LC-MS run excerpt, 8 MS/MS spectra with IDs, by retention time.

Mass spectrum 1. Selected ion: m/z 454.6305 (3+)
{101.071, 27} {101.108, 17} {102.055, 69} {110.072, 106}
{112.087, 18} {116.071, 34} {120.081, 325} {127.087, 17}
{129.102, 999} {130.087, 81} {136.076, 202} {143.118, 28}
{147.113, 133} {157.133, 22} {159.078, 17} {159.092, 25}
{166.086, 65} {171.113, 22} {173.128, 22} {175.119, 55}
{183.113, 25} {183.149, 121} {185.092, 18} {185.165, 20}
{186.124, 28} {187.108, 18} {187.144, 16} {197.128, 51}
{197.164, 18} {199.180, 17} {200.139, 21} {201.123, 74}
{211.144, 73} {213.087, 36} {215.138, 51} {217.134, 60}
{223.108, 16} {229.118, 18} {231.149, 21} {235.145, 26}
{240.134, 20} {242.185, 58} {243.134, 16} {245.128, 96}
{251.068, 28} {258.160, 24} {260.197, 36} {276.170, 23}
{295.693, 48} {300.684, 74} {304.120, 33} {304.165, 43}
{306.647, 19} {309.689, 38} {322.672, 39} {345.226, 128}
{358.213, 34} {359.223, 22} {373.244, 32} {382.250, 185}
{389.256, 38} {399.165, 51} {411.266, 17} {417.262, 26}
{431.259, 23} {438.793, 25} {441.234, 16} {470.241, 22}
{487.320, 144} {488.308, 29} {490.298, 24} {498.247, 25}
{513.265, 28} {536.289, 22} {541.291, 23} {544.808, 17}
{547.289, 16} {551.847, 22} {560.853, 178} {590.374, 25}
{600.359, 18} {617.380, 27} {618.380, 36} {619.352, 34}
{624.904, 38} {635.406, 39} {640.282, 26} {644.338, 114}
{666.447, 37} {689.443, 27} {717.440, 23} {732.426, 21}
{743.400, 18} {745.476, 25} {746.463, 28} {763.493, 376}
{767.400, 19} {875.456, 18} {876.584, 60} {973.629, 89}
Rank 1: IKFPLPHRIIK - 99%
Formula: C67H112N18O12
Calculated mass: 1360.8707 Da
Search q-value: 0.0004
Observed mass: 1360.870 Da
Ions assigned: 101.11 Imm-K, 110.07 Imm-H, 112.09 Imm-R-NH3, 120.08 Imm-F, 129.10 y(1)-H2O+, 130.09 y(1)-NH3+, 147.11 y(1)+, 186.12 b(3)-H2O++, 187.14 y(3)++, 235.15 b(4)-NH3++, 242.19 b(2)+, 260.20 y(2)+, 358.21 internal FPL, 382.25 y(6)++, 389.26 b(3)+, 438.79 y(7)++, 487.32 y(8)++, 551.85 b(9)++, 560.85 y(9)++, 624.90 y(10)++, 666.45 y(5)+, 746.46 y(6)-NH3+, 763.49 y(6)+, 876.58 y(7)+, 973.63 y(8)+

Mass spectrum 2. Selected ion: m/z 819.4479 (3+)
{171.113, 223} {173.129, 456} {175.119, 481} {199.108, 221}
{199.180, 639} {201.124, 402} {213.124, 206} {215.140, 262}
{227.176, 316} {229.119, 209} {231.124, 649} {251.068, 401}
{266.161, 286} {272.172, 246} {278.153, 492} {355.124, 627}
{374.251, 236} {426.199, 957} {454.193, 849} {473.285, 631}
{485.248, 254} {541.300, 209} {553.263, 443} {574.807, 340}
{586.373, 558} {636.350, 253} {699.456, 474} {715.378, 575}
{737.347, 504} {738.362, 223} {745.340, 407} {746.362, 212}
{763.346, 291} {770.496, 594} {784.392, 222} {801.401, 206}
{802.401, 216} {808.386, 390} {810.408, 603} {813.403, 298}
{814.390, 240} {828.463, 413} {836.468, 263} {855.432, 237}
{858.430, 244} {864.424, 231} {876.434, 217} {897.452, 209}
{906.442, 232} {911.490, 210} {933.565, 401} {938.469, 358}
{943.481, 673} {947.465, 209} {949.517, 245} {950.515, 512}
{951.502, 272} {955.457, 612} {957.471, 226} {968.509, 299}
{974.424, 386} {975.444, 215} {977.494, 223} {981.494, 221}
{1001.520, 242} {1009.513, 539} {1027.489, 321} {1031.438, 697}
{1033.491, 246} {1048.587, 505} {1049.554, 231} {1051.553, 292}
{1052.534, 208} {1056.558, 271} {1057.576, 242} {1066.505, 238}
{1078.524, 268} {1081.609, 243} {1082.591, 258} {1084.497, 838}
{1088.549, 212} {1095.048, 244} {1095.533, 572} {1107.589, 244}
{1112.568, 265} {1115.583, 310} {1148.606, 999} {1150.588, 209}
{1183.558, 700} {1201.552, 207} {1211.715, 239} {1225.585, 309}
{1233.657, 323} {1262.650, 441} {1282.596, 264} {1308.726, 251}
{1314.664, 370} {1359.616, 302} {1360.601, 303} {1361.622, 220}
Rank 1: LIGDAAKNQVALNPTNTVFDAKR - 99%
Formula: C107H178N32O34
Calculated mass: 2455.3183 Da
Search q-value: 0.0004
Observed mass: 2455.322 Da
Ions assigned: 175.12 y(1)+, 199.18 a(2)+, 227.18 b(2)+, 374.25 y(3)+, 541.30 b(6)+, 574.81 y(10)++, 636.35 y(5)+, 715.38 y(13)-NH3++, 836.47 y(7)+, 911.49 b(9)+, 949.52 y(17)-H2O++, 950.52 y(8)+, 1051.55 y(9)+, 1081.61 b(11)+, 1115.58 y(21)++, 1148.61 y(10)+, 1262.65 y(11)+, 1308.73 b(13)+

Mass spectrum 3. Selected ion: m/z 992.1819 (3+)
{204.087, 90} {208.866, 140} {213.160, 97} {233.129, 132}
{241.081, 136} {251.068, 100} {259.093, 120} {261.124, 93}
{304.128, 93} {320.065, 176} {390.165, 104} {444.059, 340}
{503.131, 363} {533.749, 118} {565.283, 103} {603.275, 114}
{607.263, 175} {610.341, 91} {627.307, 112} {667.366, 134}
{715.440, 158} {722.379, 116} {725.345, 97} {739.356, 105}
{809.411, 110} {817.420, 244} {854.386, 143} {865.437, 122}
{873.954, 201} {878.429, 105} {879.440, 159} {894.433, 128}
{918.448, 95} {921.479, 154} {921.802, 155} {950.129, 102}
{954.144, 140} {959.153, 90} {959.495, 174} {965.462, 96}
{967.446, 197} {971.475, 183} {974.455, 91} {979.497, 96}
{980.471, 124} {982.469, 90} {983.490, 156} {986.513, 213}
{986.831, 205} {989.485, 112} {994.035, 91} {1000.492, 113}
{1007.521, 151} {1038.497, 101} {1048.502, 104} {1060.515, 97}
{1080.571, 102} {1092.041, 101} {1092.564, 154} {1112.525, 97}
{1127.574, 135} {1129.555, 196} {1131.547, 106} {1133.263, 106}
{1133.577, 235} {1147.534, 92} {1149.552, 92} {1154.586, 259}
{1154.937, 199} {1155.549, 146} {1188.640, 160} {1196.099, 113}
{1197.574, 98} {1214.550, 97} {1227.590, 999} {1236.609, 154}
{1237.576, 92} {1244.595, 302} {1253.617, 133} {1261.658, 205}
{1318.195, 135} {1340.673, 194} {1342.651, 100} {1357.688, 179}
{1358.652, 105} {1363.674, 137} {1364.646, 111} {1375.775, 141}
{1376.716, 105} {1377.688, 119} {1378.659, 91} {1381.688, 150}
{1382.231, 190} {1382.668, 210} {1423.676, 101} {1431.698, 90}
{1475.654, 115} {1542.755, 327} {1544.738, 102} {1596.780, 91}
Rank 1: VIGAKDHASVQLNVGQIDETGRFTGSFK - 90%
Formula: C130H208N38O42
Calculated mass: 2973.5308 Da
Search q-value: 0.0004
Observed mass: 2973.524 Da
Ions assigned: 213.16 b(2)+, 565.28 y(10)++, 610.34 b(12)++, 667.37 b(13)++, 878.43 y(16)++, 959.15 y(27)+++, 959.50 y(27)+++ isotope, 979.50 b(19)-NH3++, 983.49 y(9)-NH3+, 986.51 precursor-NH3+++, 1092.04 y(20)++, 1112.53 y(10)-NH3+, 1127.57 y(21)++, 1129.56 y(10)+, 1196.10 y(22)++, 1244.60 y(11)+, 1253.62 y(23)++, 1340.67 y(12)-NH3+, 1357.69 y(12)+, 1381.69 y(26)++, 1542.76 y(14)+

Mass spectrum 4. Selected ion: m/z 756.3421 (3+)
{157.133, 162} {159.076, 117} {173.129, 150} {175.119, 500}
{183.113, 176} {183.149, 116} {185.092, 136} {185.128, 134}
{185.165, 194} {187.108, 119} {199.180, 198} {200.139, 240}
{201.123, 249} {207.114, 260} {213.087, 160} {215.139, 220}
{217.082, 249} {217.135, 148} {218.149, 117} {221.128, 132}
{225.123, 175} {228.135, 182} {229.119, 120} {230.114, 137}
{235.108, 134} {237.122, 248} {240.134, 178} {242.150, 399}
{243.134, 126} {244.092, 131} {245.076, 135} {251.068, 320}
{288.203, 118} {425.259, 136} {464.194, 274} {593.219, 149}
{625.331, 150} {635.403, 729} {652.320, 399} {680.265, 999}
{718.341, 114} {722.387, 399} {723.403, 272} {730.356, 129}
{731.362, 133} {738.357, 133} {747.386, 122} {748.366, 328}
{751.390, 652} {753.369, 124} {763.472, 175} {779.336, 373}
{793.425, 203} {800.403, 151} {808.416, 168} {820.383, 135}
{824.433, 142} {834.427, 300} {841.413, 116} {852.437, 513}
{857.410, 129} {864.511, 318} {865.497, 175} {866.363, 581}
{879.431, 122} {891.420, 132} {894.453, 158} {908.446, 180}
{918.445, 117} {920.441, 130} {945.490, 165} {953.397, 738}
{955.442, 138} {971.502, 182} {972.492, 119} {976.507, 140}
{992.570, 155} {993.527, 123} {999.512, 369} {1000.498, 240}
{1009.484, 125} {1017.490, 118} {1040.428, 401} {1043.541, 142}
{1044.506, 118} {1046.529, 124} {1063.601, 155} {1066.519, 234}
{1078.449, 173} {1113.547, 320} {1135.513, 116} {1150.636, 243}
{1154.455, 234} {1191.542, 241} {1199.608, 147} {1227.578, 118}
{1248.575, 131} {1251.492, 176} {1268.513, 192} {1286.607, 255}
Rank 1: SRGFGFVTFNNSSSVSEACDR - 90%
Observed mass: 2266.004 Da
Ions assigned: 175.12 y(1)+, 464.19 y(4)+, 652.32 b(6)+, 680.27 y(6)+, 751.39 b(7)+, 779.34 y(7)+, 834.43 b(8)-H2O+, 852.44 b(8)+, 866.36 y(8)+, 953.40 y(9)+, 999.51 b(9)+, 1040.43 y(10)+, 1113.55 b(10)+, 1227.58 b(11)+, 1251.49 y(12)-NH3+, 1268.51 y(12)+

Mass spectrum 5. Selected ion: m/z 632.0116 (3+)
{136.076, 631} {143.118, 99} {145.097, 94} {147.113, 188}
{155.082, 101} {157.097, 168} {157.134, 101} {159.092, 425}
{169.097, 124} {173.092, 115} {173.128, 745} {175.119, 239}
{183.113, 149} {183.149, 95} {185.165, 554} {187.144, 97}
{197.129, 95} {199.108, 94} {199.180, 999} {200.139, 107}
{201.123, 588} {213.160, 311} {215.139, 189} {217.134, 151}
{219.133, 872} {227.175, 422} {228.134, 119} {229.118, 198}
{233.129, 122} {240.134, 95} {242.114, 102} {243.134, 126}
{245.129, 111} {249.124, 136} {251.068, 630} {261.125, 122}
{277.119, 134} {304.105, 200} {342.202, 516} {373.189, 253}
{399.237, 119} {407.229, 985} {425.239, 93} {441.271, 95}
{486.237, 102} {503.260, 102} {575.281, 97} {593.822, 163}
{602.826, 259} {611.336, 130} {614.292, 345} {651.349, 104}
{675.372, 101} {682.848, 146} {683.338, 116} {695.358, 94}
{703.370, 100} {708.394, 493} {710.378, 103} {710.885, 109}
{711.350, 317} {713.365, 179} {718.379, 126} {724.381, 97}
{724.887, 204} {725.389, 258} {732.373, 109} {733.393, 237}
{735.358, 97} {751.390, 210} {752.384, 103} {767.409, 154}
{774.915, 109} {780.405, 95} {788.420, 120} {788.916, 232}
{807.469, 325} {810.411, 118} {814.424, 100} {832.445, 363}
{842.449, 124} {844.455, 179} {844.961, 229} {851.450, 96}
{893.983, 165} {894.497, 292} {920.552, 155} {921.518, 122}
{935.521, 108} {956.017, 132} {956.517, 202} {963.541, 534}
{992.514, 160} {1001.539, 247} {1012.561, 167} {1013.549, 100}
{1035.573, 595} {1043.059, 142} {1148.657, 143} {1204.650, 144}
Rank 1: VLWADKHIPGSPFQVTV - 99%
Formula: C90H136N22O23
Calculated mass: 1893.0149 Da
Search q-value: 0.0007
Observed mass: 1893.013 Da
Ions assigned: 159.09 Imm-W, 185.17 a(2)+, 201.12 y(2)-H2O+, 213.16 b(2)+, 219.13 y(2)+, 242.11 internal PGS, 373.19 internal PFQ, 399.24 b(3)+, 486.24 internal LWAD, 593.82 b(11)-H2O++, 602.83 b(11)++, 614.29 internal PGSPFQ, 651.35 b(12)++, 724.89 b(13)++, 725.39 b(13)++ isotope, 780.41 b(14)-NH3++, 788.92 b(14)++, 832.45 b(7)-H2O+, 963.54 b(8)+, 1204.65 b(11)+

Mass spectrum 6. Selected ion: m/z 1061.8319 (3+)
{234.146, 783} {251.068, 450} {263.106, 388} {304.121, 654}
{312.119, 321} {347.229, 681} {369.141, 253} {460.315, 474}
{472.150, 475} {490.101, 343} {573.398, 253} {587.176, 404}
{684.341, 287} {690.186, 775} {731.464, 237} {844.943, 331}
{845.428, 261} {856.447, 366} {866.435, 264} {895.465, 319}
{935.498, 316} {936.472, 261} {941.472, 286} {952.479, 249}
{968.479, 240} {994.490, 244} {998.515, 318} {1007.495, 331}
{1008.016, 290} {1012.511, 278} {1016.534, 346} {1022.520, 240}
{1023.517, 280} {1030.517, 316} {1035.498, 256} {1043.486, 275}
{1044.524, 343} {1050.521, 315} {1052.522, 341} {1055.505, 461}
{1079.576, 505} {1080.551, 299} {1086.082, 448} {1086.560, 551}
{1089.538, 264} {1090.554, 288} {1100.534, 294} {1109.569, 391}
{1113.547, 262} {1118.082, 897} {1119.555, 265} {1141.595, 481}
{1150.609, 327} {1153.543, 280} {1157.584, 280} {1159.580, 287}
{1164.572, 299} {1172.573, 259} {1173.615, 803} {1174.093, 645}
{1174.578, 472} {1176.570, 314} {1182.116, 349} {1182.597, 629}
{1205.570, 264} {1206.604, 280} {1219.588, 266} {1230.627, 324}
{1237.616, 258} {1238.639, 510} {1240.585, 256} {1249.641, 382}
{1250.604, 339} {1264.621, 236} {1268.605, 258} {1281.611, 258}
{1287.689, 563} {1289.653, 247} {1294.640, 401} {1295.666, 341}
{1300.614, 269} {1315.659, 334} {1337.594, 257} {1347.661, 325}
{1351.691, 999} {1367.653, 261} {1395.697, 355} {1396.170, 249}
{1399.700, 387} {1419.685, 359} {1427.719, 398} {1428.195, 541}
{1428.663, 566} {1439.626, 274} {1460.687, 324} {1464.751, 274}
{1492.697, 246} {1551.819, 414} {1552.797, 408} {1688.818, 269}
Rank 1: EAEGCDCLQGFQLTHSLGGGTGSGM[+15.9949]GTLLISK - 90%
Observed mass: 3182.474 Da
Ions assigned: 234.15 y(2)+, 312.12 b(3)-H2O+, 347.23 y(3)+, 369.14 b(4)-H2O+, 460.32 y(4)+, 472.15 b(5)-H2O+, 573.40 y(5)+, 587.18 b(6)-H2O+, 690.19 b(7)-H2O+, 731.46 y(7)+, 844.94 y(18)++, 895.47 y(19)++, 1079.58 y(11)+, 1080.55 y(22)-H2O++, 1086.08 y(23)-CH4SO++, 1109.57 y(23)-NH3++, 1118.08 y(23)++, 1173.62 y(24)-NH3++, 1182.12 y(24)++, 1238.64 y(25)++, 1287.69 y(15)-CH4SO+, 1347.66 y(27)++, 1351.69 y(15)+, 1464.75 y(16)+, 1551.82 y(17)+

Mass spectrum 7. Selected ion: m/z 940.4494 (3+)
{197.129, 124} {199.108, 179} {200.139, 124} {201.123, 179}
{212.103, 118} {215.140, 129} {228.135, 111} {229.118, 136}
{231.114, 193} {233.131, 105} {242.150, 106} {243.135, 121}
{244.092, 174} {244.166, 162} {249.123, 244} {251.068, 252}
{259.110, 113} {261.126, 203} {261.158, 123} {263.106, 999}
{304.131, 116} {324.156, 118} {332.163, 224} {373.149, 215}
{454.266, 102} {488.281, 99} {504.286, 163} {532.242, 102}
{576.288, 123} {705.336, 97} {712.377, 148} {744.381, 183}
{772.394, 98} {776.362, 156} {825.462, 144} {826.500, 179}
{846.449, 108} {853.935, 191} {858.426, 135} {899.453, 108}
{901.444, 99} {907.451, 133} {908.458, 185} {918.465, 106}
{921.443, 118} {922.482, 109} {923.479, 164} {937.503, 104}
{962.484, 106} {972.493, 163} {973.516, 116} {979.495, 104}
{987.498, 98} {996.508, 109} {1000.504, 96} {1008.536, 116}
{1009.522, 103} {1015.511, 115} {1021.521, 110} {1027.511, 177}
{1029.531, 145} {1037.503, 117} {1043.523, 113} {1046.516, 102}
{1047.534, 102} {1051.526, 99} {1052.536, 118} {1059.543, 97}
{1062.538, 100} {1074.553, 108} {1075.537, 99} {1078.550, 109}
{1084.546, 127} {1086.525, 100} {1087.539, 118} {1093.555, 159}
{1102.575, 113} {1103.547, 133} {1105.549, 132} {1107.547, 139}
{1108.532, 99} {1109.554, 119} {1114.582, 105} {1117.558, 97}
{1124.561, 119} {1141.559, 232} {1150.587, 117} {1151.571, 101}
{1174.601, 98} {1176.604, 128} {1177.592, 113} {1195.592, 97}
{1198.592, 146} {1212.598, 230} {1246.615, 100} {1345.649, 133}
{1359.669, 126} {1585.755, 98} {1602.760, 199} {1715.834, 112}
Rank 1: EFNQDGALEVLDQFANSDLSHVQNK selected as M+1 - 85%
Formula: C121H184N34O44
Calculated mass: 2817.3206 Da
Observed mass: 2818.326 Da (M+1 peak)
Ions assigned: 242.15 internal GAL, 244.09 internal DGA, 249.12 a(2)+, 259.11 b(2)-H2O+, 261.16 y(2)+, 373.15 b(3)-H2O+, 488.28 y(4)+, 712.38 y(6)+, 825.46 y(7)+, 858.43 y(15)++, 899.45 y(16)-NH3++, 922.48 y(8)-H2O+, 923.48 y(8)-H2O+ isotope, 972.49 y(17)++, 1009.52 y(9)-H2O+, 1027.51 y(9)+, 1084.55 y(20)-NH3++, 1141.56 y(10)+, 1195.59 y(11)-NH3+, 1198.59 b(11)-H2O+, 1212.60 y(11)+, 1359.67 y(12)+, 1585.76 y(14)-NH3+, 1602.76 y(14)+, 1715.83 y(15)+

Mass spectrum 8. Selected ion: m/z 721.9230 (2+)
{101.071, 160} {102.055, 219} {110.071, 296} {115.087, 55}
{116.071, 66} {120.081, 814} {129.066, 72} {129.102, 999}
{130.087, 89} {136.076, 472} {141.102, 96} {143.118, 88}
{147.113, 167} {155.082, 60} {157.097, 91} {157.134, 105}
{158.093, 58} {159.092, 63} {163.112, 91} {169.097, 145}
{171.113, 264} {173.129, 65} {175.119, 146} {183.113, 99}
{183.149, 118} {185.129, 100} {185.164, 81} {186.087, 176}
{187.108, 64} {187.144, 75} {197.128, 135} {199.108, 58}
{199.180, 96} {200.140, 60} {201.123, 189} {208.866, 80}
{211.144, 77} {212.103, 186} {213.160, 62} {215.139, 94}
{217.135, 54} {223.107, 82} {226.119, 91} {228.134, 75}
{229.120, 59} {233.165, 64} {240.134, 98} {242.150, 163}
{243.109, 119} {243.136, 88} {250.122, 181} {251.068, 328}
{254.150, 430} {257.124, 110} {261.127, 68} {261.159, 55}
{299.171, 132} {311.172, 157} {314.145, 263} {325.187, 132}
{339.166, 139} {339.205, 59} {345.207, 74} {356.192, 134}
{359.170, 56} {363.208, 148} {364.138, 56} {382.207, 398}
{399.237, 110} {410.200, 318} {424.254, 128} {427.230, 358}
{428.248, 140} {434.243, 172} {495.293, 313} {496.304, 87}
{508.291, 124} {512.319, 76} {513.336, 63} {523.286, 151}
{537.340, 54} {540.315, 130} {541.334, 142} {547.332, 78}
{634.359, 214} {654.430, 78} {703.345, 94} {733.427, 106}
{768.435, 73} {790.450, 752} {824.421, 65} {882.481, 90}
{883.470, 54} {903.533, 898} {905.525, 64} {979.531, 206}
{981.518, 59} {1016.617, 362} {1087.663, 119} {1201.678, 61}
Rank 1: LGANAILGVSLAICK - 90%
Observed mass: 1441.831 Da
Ions assigned: 129.10 y(1)-H2O+, 130.09 y(1)-NH3+, 143.12 a(2)+, 147.11 y(1)+, 171.11 b(2)+, 242.15 b(3)+, 243.11 internal GAN, 250.12 y(2)+, 257.12 internal ANA, 299.17 internal NAI, 314.15 internal GANA, 339.17 b(4)-NH3+, 356.19 b(4)+, 363.21 y(3)+, 399.24 a(5)+, 410.20 b(5)-NH3+, 427.23 b(5)+, 434.24 y(4)+, 512.32 a(6)+, 523.29 b(6)-NH3+, 540.32 b(6)+, 547.33 y(5)+, 634.36 y(6)+, 733.43 y(7)+, 790.45 y(8)+, 903.53 y(9)+, 1016.62 y(10)+, 1087.66 y(11)+

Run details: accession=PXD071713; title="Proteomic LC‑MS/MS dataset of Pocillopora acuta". Sample source (organism): Pocillopora acuta. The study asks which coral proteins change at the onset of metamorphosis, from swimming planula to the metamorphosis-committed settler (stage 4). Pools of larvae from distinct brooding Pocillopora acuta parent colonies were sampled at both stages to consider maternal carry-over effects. Sample details: material: whole larvae (pool of 10); time: planula larva. Digest: trypsin. Spectra were acquired by HCD fragmentation; the instrument was Q Exactive HF.